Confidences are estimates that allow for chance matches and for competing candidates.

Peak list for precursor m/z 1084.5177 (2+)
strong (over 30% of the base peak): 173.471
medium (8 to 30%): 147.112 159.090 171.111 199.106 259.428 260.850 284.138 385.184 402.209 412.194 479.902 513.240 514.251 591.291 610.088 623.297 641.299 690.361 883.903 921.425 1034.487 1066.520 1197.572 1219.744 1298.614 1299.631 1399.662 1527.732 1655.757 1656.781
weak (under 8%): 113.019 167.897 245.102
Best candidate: TPWQGAQTTIYC(+57.02)AVDESLK [99%]
Mods: carbamidomethylation on C12
Error: -2.2 ppm
Neutral mass: 2167.021 Da
Fragment ions:
147.112	y1
159.090	immonium W
171.111	a2
199.106	b2
284.138	int. PW
385.184	b3
412.194	int. PWQ
513.240	b4
591.291	y5
641.299	b6
690.361	y6
883.903	y16-NH3++
921.425	y8
1066.520	b10-H2O
1197.572	y10
1298.614	y11
1399.662	y12
1527.732	y13

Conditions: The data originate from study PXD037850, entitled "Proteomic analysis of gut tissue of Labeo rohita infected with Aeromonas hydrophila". Origin (species): Labeo rohita. The sample: material: intestine tissue; treatment: vehicle (PBS injection); time: 48 hours post infection. Proteolysis was carried out with trypsin. Spectra were acquired by HCD fragmentation; the instrument was Orbitrap Fusion.